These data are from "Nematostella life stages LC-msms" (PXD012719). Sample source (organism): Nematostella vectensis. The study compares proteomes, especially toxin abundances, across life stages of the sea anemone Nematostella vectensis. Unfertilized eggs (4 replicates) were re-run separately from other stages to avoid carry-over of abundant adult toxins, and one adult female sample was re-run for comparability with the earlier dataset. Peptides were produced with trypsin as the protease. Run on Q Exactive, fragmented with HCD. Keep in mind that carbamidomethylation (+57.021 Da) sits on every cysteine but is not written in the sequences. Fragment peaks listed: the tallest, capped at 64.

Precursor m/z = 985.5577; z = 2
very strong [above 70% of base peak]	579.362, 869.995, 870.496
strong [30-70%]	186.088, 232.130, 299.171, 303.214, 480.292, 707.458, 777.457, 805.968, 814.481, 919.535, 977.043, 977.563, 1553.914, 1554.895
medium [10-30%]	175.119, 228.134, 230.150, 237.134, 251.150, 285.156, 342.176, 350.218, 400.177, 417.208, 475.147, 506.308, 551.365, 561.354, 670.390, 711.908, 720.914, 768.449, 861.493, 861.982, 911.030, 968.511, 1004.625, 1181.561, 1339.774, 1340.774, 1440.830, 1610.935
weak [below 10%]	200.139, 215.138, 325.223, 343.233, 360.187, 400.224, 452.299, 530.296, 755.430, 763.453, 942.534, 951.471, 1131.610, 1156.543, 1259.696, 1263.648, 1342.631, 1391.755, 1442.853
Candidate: TKLHVKPSISTFTLGQVN
Assignment confidence: 99%
Could also be: none
Chemical formula: C89H148N24O26 | Theoretical neutral mass: 1969.0997 Da | Precursor mass error: +0.6 ppm | Backbone bonds with an ion: 12 of 17 | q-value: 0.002 | Peptide ends: one end was not made by the enzyme | Order taken from the database: T1-K2, P7-I9, S10-F12
Fragment matches:
b16++ iso1	870.50
b5	579.36
b16++	870.00
b17++	919.54
internal GQ	186.09
y2	232.13
prec-NH3++	977.04
b4	480.29
b14	1553.91
b14++	777.46
b15++	805.97
b6	707.46
internal LGQ	299.17
b13++	720.91
b13-H2O++	711.91
b14-H2O++	768.45
b12 iso1	1340.77
internal GQV	285.16
b16-NH3++	861.49
b12	1339.77
b15	1610.94
b9	1004.63
y4	417.21
b2	230.15
y16-H2O++	861.98
a5	551.37
y3-H2O	342.18
internal HV	237.13
b17-NH3++	911.03
b13	1440.83
b12++	670.39
internal QV	228.13
b5-H2O	561.35
internal LH	251.15
internal LHV	350.22
y4-NH3	400.18
y3	360.19
y13	1391.76
a4	452.30
b3	343.23
y5	530.30
b3-H2O	325.22
y12	1263.65
internal TL	215.14
internal QV-CO	200.14